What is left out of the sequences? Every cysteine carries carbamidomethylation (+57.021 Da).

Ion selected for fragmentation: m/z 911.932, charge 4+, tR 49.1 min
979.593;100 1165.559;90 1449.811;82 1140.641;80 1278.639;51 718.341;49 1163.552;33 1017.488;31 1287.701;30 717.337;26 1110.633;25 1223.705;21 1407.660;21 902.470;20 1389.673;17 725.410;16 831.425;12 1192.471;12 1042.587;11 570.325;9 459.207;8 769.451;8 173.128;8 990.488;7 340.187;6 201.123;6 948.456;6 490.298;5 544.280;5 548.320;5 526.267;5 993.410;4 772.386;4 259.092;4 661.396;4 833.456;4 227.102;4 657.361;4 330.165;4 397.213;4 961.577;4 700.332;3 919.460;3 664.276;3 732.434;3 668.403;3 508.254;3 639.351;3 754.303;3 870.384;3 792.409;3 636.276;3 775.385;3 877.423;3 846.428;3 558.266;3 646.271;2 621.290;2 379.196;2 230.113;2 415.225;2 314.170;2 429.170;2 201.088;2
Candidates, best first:
1) SLEEVGAGDQGHMFGYATDETPELMPLTHVLATK 0.90
Modified residues: none | Calculated monoisotopic mass: 3643.7174 Da | Share of listed intensity explained: 33% | Source protein: S-adenosylmethionine synthase (PPAR00522_LOCUS7771, A0A7S0YBR9) | Residues: 117-150 | Observed mass: 3643.699 Da
Identified fragments:
* 979.593 = y9
* 1449.811 = y13
* 1110.633 = y10
* 1223.705 = y11
* 725.410 = y13++
* 459.207 = b4
* 769.451 = y7
* 173.128 = a2
* 340.187 = internal PEL
* 201.123 = b2
* 490.298 = y9++
* 548.320 = internal PLTHV
* 330.165 = b3
* 961.577 = y9-H2O
* 668.403 = y6

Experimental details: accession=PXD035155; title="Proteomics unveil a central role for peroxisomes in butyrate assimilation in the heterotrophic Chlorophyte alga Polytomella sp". organism=Polytomella sp. SAG 198.80. Conditions of this sample: strain: SAG 198.80; material: cells; medium: HAP medium with acetate (1 gC/L); time: exponential growth phase. Protease: trypsin. Acquired on Q Exactive HF.